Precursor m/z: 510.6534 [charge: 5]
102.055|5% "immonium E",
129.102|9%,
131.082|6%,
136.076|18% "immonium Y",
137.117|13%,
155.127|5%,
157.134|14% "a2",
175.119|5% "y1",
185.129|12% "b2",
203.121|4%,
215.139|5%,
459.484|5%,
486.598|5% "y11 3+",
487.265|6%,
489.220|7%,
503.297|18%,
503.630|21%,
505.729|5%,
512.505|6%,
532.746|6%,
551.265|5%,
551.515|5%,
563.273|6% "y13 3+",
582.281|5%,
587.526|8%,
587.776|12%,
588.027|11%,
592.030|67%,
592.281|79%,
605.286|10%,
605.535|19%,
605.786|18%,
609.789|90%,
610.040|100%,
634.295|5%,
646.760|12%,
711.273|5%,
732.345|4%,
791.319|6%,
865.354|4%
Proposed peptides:
#1 IAYQRNDDDEEEAARERRRR with an M+1 precursor [25%]
#2 IAYQRN[Deamidated]DDDEEEAARERRRR [20%]
#3 IAYQ[Deamidated]RNDDDEEEAARERRRR [15%]
Precursor neutral mass: 2548.231 Da (M+1 peak)

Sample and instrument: Organism of origin: Homo sapiens. Sample details: material: prostate tissue, FFPE radical prostatectomy; extract: whole cell protein extract, FASP digest; method: super-SILAC spike-in, SAX fractionation, Q Exactive. Digested with trypsin. Spectra were acquired by HCD fragmentation.